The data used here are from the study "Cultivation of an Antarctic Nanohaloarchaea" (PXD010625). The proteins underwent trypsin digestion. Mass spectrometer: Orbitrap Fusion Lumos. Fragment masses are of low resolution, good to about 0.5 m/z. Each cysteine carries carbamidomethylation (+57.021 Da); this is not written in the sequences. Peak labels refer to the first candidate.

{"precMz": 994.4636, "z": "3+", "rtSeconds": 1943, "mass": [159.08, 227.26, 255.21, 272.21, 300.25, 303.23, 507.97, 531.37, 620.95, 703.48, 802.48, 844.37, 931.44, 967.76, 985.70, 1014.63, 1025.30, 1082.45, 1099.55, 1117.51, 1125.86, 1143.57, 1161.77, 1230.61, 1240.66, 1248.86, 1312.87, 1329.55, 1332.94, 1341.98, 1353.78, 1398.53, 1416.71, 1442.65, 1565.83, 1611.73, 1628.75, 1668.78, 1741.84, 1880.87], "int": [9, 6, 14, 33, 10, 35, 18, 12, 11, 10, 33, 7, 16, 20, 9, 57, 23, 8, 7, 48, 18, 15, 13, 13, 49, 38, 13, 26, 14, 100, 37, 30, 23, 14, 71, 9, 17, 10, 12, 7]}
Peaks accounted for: y2 303.23, y4 531.37, y6 703.48, y7 802.48, y9 1014.63, y9++ 507.97, y10 1143.57, y11 1240.66, y11++ 620.95, y12 1353.78, y14 1565.83, y17++ 967.76, y18++ 1025.30, y19++ 1082.45, y20++ 1125.86, y21++ 1161.77, y23++ 1248.86, y24++ 1312.87, y25++ 1341.98, y26++ 1398.53, b2 300.25, b13 1416.71, b15 1628.75, b16 1741.84, y25-H2O++ 1332.94, b15-NH3 1611.73, a2 272.21, imm W 159.08
Candidates:
1. WLGESSASDDRPDPDLPEPDVGDLDKR | almost certain
Mods: none
Elemental formula: C126H193N35O49
Calculated monoisotopic mass: 2980.3686 Da
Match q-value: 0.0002
Residues whose order the peaks leave open: R11-D13, P14-D15, P19-D20, G22-D23, L24-D25, K26-R27